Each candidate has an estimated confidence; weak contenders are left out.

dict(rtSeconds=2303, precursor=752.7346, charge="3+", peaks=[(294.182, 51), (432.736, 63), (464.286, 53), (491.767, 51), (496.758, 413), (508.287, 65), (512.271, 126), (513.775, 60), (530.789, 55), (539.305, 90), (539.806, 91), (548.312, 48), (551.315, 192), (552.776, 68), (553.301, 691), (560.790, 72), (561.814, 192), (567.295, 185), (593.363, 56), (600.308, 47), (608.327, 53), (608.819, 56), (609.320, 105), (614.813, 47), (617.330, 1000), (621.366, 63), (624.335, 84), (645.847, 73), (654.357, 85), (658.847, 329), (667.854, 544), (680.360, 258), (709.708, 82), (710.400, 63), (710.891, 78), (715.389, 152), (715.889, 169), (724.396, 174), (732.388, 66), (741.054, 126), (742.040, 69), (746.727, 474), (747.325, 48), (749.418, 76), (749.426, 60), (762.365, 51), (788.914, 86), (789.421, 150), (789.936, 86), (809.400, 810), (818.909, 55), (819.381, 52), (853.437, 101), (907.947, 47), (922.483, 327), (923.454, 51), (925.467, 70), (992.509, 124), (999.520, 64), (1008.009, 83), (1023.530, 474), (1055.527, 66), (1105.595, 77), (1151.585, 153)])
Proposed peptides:
1. IKEHLQSELQTIEENGIFK (0.99)
Mods: none
Mass error: +1.0 ppm
Explained intensity: 22%
Backbone bonds with an ion: 11 of 18
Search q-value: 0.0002
Residues the ladder does not order: I1-K2, E3-H4, S7-L9, Q10-T11, E13-N15
Peak assignments: 809.400 -> y14-H2O++; 746.727 -> precursor-H2O+++; 539.806 -> b9++; 654.357 -> b11++; 1008.009 -> y17++; 710.891 -> b12++; 645.847 -> b11-NH3++; 925.467 -> b16++; 1055.527 -> b18++; 508.287 -> b4; 621.366 -> b5; 749.426 -> b6; 530.789 -> b9-H2O++; 464.286 -> y4; 819.381 -> y7-NH3; 294.182 -> y2

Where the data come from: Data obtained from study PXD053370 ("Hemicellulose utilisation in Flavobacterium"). Origin (species): Flavobacterium sp. F52. Recorded for this sample: material: whole cells; medium: minimal A medium with glucose. The proteins were cleaved with trypsin. Source instrument: Orbitrap Fusion.